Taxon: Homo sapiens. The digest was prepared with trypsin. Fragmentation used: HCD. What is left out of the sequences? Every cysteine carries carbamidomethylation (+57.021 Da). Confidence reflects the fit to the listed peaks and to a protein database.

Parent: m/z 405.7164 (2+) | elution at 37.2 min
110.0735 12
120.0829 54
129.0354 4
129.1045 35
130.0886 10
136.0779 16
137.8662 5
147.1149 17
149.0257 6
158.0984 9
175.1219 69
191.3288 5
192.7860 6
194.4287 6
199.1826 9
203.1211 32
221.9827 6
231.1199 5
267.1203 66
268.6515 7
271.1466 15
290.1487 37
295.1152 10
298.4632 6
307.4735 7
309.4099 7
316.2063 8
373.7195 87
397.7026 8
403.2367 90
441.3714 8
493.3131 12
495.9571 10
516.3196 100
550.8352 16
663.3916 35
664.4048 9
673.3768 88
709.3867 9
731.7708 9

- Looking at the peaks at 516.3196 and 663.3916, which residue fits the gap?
  For a gap of 147.0720, the match is phenylalanine (F), with residue mass 147.0684.

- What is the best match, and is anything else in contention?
  1) M(ox)FILDR	near certain, 99%

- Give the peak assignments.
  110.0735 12 ?
120.0829 54 imm F
129.0354 4 ?
129.1045 35 ?
130.0886 10 ?
136.0779 16 ?
137.8662 5 ?
147.1149 17 ?
149.0257 6 ?
158.0984 9 ?
175.1219 69 y1
191.3288 5 ?
192.7860 6 ?
194.4287 6 ?
199.1826 9 ?
203.1211 32 ?
221.9827 6 ?
231.1199 5 ?
267.1203 66 a2
268.6515 7 ?
271.1466 15 ?
290.1487 37 y2
295.1152 10 b2
298.4632 6 ?
307.4735 7 ?
309.4099 7 ?
316.2063 8 ?
373.7195 87 parent-CH4SO++
397.7026 8 ?
403.2367 90 y3
441.3714 8 ?
493.3131 12 ?
495.9571 10 ?
516.3196 100 y4
550.8352 16 ?
663.3916 35 y5
664.4048 9 ?
673.3768 88 ?
709.3867 9 ?
731.7708 9 ?